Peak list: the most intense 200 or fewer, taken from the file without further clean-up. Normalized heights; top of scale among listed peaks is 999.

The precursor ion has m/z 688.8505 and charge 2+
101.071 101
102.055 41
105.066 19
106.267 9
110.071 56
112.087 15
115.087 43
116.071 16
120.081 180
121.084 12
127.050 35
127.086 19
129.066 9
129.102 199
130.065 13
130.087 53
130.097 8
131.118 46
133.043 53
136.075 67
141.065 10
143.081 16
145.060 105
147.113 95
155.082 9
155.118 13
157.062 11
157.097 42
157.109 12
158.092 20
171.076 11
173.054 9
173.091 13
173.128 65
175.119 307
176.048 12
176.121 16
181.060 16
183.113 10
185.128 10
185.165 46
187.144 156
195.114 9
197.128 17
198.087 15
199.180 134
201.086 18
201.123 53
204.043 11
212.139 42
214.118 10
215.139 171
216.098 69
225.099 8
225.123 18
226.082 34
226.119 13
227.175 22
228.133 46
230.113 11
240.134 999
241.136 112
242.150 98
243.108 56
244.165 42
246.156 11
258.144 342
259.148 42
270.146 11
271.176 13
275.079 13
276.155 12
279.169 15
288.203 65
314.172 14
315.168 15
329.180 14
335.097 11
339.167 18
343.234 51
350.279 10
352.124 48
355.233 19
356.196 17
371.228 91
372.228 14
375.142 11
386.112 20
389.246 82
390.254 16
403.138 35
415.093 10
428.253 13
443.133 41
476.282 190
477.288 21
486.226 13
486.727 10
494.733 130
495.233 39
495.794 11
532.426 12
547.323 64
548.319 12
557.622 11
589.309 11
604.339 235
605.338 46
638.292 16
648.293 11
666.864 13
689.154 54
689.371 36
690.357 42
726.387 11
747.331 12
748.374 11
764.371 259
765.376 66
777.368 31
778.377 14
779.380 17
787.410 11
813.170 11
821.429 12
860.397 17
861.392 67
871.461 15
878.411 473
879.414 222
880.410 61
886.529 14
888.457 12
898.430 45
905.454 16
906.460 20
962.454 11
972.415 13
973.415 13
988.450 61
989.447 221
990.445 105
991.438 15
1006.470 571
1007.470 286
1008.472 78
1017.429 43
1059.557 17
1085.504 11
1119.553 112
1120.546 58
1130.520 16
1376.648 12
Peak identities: 175.12 (y1 +R); 288.20 (y2 +I); 389.25 (y3 +T); 476.28 (y4 +S); 547.32 (y5 +A); 604.34 (y6 +G); 764.37 (y7 +C[+57.0215]); 878.41 (y8 +N); 1006.47 (y9 +Q); 1119.55 (y10 +I); 145.06 (b1 +[+43.0058]-T); 258.14 (b2 +L); 371.23 (b3 +I); 988.45 (b9); 157.11 (y1-H2O); 158.09 (y1-NH3); 271.18 (y2-NH3); 860.40 (y8-H2O); 861.39 (y8-NH3); 989.45 (y9-NH3); 494.73 (y9-H2O²⁺); 240.13 (b2-H2O); 343.23 (a3); 129.07 (internal-GA); 187.14 (internal-TI-CO); 197.13 (internal-TI-H2O); 198.09 (internal-GAS-H2O); 199.18 (internal-LI-CO); 215.14 (internal-TI); 216.10 (internal-GAS); 227.18 (internal-LI); 242.15 (internal-IQ); 243.11 (internal-QN); 275.08 (internal-NC[+57.0215]); 355.23 (internal-LIQ); 403.14 (internal-QNC[+57.0215]); 101.07 (Q immonium); 112.09 (R-NH3 immonium); 133.04 (C(cam) immonium); 176.12 (y1 isotope); 241.14 (b2-H2O isotope); 259.15 (b2 isotope); 372.23 (b3 isotope); 390.25 (y3 isotope); 477.29 (y4 isotope); 495.23 (y9-H2O²⁺ isotope); 605.34 (y6 isotope); 765.38 (y7 isotope); 879.41 (y8 isotope); 880.41 (y8 2nd isotope); 990.45 (y9-NH3 isotope); 1007.47 (y9 isotope); 1008.47 (y9 2nd isotope)
Candidates, best first:
1. [+43.0058]-TLIQNC[+57.0215]GASTIR	99%
Modifications: carbamylation on the N-terminus and carbamidomethylation on C6; Chemical formula: C55H97N19O20S; Monoisotopic mass: 1375.6878 Da; Source protein: T-complex protein 1 subunit gamma (CCT3, P49368); Location: 450-461; Protein's organism: Homo sapiens; Order not fixed by the main ion series: none

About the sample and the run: Species sampled: Homo sapiens. Experimental condition: material: lung tissue; clinical group: lung squamous cell carcinoma tumor; method: label-free LC-MS/MS, Q Exactive, basic reversed-phase fractionation; fraction: bRPLC fraction 12. Cleaved with trypsin. Ion dissociation was performed by HCD.